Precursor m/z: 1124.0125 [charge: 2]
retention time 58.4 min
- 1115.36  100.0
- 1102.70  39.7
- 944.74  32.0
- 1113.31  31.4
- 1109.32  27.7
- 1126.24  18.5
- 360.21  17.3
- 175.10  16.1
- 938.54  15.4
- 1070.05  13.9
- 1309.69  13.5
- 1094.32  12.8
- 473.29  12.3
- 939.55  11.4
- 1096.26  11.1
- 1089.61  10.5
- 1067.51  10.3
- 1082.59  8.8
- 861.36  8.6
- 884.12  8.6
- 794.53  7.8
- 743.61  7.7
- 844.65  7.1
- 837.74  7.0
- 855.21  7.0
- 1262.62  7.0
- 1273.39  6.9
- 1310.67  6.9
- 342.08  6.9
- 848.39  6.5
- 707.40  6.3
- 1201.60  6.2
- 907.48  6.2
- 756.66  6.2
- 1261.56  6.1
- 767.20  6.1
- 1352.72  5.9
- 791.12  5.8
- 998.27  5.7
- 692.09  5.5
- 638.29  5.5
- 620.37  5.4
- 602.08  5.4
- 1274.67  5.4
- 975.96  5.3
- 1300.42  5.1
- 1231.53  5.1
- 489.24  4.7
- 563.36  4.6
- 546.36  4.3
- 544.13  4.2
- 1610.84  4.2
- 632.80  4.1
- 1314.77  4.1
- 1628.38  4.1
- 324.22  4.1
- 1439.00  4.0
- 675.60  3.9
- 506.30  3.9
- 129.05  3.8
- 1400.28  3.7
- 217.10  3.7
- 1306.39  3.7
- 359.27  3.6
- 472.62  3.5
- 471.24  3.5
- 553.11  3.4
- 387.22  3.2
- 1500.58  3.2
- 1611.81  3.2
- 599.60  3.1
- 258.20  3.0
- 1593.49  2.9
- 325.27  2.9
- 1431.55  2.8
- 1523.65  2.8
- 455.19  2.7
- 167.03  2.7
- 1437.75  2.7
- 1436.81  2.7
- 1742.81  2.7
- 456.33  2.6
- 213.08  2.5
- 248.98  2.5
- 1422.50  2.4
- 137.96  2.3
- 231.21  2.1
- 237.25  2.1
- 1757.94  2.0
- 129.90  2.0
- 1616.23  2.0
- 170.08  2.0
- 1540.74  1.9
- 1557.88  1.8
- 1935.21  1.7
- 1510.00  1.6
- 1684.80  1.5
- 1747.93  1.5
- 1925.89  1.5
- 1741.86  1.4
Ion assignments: 175.10 y1 | 213.08 b2-H2O | 231.21 b2 | 360.21 b3 | 473.29 b4 | 489.24 y4-NH3 | 506.30 y4 | 546.36 y5-NH3 | 563.36 y5 | 620.37 b5 | 938.54 y10 | 939.55 y10+i | 944.74 y18^2 | 1067.51 y11 | 1115.36 precursor-H2O^2 | 1309.69 b11 | 1310.67 b11+i | 1352.72 y13 | 1610.84 y16-NH3 | 1611.81 y16-NH3+i | 1684.80 b16 | 1741.86 b17 | 1757.94 y17-NH3 | 1925.89 b19
Plausible peptides:
1. (+42.01)-STELFSSTREEGSSGSGPSFR (prob. 99%)
Modified residues: acetylation on the N-terminus; Molecular formula: C93H143N27O38; Taxon: Homo sapiens; Measured neutral mass: 2246.010 Da

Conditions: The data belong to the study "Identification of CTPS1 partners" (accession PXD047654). Taxonomy: Homo sapiens. Recorded for this sample: strain: HEK293T; material: cells; extract: GFP-Trap immunoprecipitate, on-bead tryptic digest. Protease for the digest: trypsin. Spectra from Orbitrap Fusion, fragmentation method HCD. Fragment masses are of low resolution, good to about 0.5 m/z.